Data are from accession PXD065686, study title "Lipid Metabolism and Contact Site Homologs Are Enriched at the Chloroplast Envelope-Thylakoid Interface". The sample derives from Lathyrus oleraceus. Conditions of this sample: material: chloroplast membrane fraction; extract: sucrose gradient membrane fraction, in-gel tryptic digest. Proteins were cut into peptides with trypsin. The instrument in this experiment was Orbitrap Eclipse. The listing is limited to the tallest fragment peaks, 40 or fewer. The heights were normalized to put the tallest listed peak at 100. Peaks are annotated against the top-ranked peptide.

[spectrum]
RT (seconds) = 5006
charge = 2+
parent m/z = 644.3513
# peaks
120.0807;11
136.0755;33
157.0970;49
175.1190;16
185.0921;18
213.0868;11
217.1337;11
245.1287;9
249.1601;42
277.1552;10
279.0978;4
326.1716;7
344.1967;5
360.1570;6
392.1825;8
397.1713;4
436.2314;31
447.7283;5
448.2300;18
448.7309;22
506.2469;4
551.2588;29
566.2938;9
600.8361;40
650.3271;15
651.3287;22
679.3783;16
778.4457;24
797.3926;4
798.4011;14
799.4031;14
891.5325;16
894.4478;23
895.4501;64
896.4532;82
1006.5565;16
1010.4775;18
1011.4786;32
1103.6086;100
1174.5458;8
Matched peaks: y1 (175.1190); y4 (566.2938); y5 (679.3783); y6 (778.4457); y7 (891.5325); y8 (1006.5565); y9 (1103.6086); y10++ (600.8361); b2 (185.0921); b4 (397.1713); a2 (157.0970); PDI internal (326.1716); YLD internal (392.1825); immonium Y (136.0755)
Best hit: SPPDIVLYLDR (prob. 99%)
Modified residues: none
Formula: C59H94N14O18
Protein: AIG1-type G domain-containing protein (KIW84_050071, A0A9D4WKN5)
Protein's organism: Pisum sativum
Stretches of unproven order: Y8-D10